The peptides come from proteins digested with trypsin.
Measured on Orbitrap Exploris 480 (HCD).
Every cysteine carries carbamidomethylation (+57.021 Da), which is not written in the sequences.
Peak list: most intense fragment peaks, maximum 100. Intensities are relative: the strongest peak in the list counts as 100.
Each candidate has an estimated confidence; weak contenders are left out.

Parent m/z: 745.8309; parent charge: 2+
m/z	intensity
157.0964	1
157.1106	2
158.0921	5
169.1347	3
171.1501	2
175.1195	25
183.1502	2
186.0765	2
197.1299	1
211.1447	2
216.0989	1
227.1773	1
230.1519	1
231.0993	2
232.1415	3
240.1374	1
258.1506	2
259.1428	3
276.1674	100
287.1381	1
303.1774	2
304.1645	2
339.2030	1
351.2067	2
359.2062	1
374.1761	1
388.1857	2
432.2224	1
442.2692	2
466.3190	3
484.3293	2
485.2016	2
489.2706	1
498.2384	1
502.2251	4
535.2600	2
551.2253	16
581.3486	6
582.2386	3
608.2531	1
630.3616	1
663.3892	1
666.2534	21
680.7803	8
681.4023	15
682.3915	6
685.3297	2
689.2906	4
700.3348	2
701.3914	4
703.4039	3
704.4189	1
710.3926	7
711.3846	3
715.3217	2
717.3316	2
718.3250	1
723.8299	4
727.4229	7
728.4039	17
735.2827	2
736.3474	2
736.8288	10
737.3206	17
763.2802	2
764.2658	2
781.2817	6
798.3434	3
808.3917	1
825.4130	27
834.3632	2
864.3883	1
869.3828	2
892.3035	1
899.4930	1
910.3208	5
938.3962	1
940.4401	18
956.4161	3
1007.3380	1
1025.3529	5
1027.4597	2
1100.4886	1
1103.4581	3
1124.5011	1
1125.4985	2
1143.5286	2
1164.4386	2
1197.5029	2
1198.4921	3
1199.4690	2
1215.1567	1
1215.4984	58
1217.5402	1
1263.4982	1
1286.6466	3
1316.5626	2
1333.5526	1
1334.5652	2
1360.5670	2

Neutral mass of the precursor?
1489.647 Da, the result of (m/z minus 1.00728) times 2.

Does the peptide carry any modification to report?
Yes. Modification entry: deamidation on N7.

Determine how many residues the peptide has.
12 residues long.

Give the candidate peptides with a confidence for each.
IPVRDEN[Deamidated]DCDTR [secure, 99%]

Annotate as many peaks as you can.
175.1195 → y1 +R
276.1674 → y2 +T
551.2253 → y4 +CD
666.2534 → y5 +D
781.2817 → y6 +N[Deamidated]
910.3208 → y7 +E
1025.3529 → y8 +D
689.2906 → y11++ +PVR
211.1447 → b2 +IP
466.3190 → b4 +VR
581.3486 → b5 +D
710.3926 → b6 +E
825.4130 → b7 +N[Deamidated]
940.4401 → b8 +D
1215.4984 → b10 +CD
608.2531 → b10++
157.1106 → y1-H2O
158.0921 → y1-NH3
259.1428 → y2-NH3
1007.3380 → y8-H2O
1263.4982 → y10-NH3
680.7803 → y11-NH3++
808.3917 → b7-NH3
183.1502 → a2
682.3915 → a6
736.8288 → parent-H2O++
737.3206 → parent-NH3++
169.1347 → int. PV-CO
197.1299 → int. PV

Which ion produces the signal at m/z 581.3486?
That's b5 at m/z 581.3486, in other words the first 5 residues (IPVRD), charge 1+.

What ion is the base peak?
What appears at m/z 276.1674 is y2, namely the last 2 residues (TR), charge 1+.